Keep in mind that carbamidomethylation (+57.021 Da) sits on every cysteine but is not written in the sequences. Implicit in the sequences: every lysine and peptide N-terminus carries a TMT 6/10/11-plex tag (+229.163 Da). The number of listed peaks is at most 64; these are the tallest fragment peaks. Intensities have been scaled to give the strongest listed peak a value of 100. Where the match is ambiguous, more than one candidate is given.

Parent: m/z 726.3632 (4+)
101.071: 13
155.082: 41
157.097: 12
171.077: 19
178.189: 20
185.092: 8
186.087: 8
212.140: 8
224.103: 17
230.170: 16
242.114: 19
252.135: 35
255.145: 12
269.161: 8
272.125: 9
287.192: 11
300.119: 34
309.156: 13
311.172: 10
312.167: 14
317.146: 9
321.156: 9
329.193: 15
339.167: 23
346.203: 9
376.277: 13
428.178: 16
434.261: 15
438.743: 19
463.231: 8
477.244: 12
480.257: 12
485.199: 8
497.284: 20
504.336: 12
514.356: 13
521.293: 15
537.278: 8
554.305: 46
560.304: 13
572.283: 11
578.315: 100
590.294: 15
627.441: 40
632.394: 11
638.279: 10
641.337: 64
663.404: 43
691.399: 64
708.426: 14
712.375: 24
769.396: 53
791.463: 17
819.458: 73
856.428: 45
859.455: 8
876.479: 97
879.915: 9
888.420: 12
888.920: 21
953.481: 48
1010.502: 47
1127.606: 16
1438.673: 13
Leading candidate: GFSGLQGPPGPPGSP[+15.9949]GEQGPSGASGPAGPR (0.35) / GFSGLQGPPGPP[+15.9949]GSPGEQGPSGASGPAGPR (0.35)
Precursor neutral mass: 2901.424 Da
What each peak is (top candidate): imm(Q) 101.07, internal GP 155.08, internal PS-28 157.10, internal P[+15.9949]G 171.08, internal PS 185.09, internal QG 186.09, internal PGS-18 224.10, cleaved tag 230.17, internal PGS 242.11, internal GPP 252.14, y2-17 255.15, b1 287.19, internal P[+15.9949]GE 300.12, internal GPPG 309.16, y3-17 312.17, y3 329.19, internal PPGS 339.17, internal P[+15.9949]GEQ 428.18, b2 434.26, y11^2+ 477.24, y5-17 480.26, internal P[+15.9949]GEQG 485.20, y5 497.28, b3 521.29, y6-17 537.28, y6 554.31, b4-18 560.30, b4 578.32, y7 641.34, a5 663.40, b5 691.40, y8 712.38, y9 769.40, a6 791.46, b6 819.46, y10 856.43, b7-17 859.46, b7 876.48, y20-17^2+ 879.92, y20^2+ 888.42, y20^2+ isotope 888.92, y11 953.48, y12 1010.50, b10 1127.61

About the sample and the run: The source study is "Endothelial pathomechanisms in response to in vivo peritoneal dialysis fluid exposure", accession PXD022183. Material from Homo sapiens was analysed. Protein cleavage by trypsin. Acquisition: HCD on Q Exactive.